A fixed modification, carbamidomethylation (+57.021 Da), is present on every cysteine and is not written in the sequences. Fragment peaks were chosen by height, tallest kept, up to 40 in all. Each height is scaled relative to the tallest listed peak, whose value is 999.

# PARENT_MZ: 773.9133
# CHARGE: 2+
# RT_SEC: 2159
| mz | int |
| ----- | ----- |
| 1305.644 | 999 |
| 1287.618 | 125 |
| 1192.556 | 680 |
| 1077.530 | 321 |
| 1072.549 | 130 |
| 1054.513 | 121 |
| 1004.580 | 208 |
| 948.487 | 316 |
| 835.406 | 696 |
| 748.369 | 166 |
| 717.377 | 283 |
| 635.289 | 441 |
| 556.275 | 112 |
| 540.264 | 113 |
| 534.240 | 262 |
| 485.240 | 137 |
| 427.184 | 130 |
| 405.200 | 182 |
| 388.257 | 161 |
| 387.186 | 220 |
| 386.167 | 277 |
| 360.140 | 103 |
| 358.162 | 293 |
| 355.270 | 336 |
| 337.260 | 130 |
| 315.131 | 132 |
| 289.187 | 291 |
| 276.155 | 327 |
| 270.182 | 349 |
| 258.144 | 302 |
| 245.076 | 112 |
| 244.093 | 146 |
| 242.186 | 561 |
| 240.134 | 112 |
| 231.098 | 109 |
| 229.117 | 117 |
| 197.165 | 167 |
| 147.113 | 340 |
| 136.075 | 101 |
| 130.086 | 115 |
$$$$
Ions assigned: y1 = 147.113, y2 = 276.155, y3 = 405.200, y4 = 534.240, y5 = 635.289, y6 = 748.369, y7 = 835.406, y8 = 948.487, y9 = 1077.530, y10 = 1192.556, y11 = 1305.644, y12 2+ = 717.377, b2 = 242.186, b3 = 355.270, y1-NH3 = 130.086, y2-H2O = 258.144, y3-H2O = 387.186, b3-H2O = 337.260, LD internal = 229.117, TE internal = 231.098, DE internal = 245.076, LDE internal = 358.162, TEE internal = 360.140
Sequences that fit:
1. LKLDEISLTEEEK - 99%
Mods: none | Theoretical neutral mass: 1545.8138 Da | Error: -1.1 ppm | Explained intensity: 72% | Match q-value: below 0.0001 | Source protein: CTP synthase 1 (URA7, P28274) | Protein positions: 268-280 | Species: Saccharomyces cerevisiae

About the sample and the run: The sample analysed here came from Saccharomyces cerevisiae. The sample: method: Orbitrap Fusion Lumos, C-terminal FLAG tag dataset. The proteins had been digested by trypsin.